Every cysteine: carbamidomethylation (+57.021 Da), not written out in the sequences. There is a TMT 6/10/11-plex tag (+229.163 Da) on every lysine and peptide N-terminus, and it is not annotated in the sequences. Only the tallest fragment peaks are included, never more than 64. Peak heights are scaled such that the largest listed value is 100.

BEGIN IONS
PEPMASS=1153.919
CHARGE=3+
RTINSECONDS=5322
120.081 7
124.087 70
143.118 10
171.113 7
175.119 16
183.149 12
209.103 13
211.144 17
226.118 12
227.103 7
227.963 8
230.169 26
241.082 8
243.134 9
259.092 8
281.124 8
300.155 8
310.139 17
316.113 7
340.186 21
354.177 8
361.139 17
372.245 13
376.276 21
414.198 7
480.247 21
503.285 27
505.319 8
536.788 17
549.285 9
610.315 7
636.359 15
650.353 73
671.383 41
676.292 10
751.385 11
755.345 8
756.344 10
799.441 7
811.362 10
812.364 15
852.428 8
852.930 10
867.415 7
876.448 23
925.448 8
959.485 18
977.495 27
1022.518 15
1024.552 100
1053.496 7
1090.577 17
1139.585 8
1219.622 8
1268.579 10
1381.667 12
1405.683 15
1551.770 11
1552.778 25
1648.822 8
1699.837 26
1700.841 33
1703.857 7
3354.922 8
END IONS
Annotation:
175.119 y1
671.383 y6
799.441 y7
1024.552 y9
1139.585 y10
1699.837 y15
372.245 b2
503.285 b3
650.353 b4
876.448 b6
977.495 b7
1090.577 b8
1219.622 b9
1405.683 b11
959.485 b7-H2O
143.118 int GI-CO
171.113 int GI
183.149 int IP-CO
211.144 int IP
226.118 int PQ
227.103 int PE
241.082 int EE-H2O
243.134 int LE
259.092 int EE
300.155 int EGI
316.113 int EEG
340.186 int EIP
354.177 int PQQ
414.198 int PSTQ
676.292 int PSTQFD
120.081 imm. F
230.169 tag ion
1700.841 y15 isotope
Suggested sequence: AAMFPETLEEGIEIPSTQFDPQQPTAVQR
Certainty: 99%
Competing matches: none in contention
Chemical formula: C150[13C]4H240N37[15N]O50S
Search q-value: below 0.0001
Protein: Armadillo segment polarity protein (arm, P18824)
Organism: Drosophila melanogaster
Neutral mass: 3458.735 Da
Order not fixed by the main ion series: A1-A2, P5-E6, E10-G11, I12-I14, P15-F19, P21-Q22, P24-Q28

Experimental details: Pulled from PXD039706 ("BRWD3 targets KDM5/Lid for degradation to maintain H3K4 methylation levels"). The specimen is from Drosophila melanogaster. Protein digestion was performed with trypsin. The instrument in this experiment was Orbitrap Fusion; ions were fragmented by HCD.